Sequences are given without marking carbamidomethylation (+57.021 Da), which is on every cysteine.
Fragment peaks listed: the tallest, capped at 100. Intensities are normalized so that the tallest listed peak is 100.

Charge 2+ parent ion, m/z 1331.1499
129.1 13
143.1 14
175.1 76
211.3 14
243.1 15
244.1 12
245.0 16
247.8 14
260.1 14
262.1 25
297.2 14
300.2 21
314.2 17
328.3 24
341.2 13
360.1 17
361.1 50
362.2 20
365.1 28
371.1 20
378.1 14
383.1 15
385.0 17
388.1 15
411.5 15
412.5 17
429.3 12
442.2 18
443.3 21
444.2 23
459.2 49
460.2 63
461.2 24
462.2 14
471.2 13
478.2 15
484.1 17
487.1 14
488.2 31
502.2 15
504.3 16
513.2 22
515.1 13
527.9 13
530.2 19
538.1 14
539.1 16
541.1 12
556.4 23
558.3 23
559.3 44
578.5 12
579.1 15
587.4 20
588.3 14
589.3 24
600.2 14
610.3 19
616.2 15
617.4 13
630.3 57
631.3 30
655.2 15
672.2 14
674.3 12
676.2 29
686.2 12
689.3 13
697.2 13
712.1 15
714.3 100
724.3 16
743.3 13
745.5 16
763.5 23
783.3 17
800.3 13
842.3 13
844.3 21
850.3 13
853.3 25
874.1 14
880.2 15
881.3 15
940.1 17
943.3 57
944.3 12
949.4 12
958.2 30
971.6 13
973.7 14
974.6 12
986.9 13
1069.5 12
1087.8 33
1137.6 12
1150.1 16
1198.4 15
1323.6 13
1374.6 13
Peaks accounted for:
143.1 b2
175.1 y1
262.1 y2
328.3 b4
361.1 y3
442.2 b5-NH3 or y4-H2O
459.2 b5
460.2 y4
461.2 y4 13C
530.2 a6
558.3 b6
559.3 y5
630.3 y6
631.3 y6 13C
655.2 b7-NH3
672.2 b7
743.3 y7
783.3 b8-NH3
800.3 b8
958.2 b10
Possible identities:
  AAGQMVNQGTPM(ox)SGVEDQTIAVVVSR | 0.99
Chemical formula: C109H185N33O40S2
Theoretical neutral mass: 2660.2898 Da
Explained intensity: 30%
Cleavages seen: 14 of 25
From protein: Uncharacterized protein (SPN3US_0227, G5DEX0)
Protein's organism: Salmonella phage
Precursor neutral mass: 2660.285 Da

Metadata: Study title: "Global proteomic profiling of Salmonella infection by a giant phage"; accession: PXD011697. The sample is from Salmonella phage SPN3US. Conditions of this sample: material: cells; medium: M9CA medium with glucose. The proteins were cleaved with trypsin. Which instrument? Orbitrap Fusion Lumos. The fragment scans are low resolution (about ±0.5 m/z).